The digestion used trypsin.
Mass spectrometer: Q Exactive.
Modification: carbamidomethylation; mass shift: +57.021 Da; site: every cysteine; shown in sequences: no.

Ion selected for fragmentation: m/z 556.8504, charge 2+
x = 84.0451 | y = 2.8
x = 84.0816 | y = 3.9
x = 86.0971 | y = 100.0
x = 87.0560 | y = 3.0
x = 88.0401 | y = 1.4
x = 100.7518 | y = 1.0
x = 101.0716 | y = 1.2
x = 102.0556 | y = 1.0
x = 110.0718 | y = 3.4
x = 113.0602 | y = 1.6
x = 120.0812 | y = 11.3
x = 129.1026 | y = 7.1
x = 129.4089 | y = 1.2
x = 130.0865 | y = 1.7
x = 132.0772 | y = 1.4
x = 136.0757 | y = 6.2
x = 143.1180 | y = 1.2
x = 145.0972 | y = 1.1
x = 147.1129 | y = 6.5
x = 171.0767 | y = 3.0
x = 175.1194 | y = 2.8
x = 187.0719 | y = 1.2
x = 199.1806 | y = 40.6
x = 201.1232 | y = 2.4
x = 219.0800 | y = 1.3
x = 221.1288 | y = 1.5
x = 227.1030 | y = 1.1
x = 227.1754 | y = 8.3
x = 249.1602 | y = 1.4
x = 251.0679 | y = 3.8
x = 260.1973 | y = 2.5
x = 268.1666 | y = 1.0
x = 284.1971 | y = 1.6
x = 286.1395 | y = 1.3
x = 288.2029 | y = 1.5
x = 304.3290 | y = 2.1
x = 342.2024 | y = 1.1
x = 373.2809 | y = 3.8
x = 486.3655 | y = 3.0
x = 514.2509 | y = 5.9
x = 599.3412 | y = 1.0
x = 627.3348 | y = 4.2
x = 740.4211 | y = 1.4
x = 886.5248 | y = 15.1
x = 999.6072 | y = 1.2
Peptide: LLGEVDLLIK
Match probability: 99%
Mods: none | Chemical formula: C52H93N11O15 | Monoisotopic mass: 1111.6853 Da | Mass error: +0.9 ppm | Bond coverage: 7 of 9 | Stretches of unproven order: E4-D6
What each peak is: 84.0451 [immonium E-H2O]; 84.0816 [immonium K-NH3]; 86.0971 [immonium L/I]; 88.0401 [immonium D]; 102.0556 [immonium E]; 129.1026 [y1-H2O]; 130.0865 [y1-NH3]; 147.1129 [y1]; 187.0719 [int. GE]; 199.1806 [a2]; 227.1754 [b2]; 260.1973 [y2]; 284.1971 [b3]; 286.1395 [int. GEV]; 342.2024 [int. DLL]; 373.2809 [y3]; 486.3655 [y4]; 599.3412 [a6]; 627.3348 [b6]; 740.4211 [b7]; 886.5248 [y8]; 999.6072 [y9]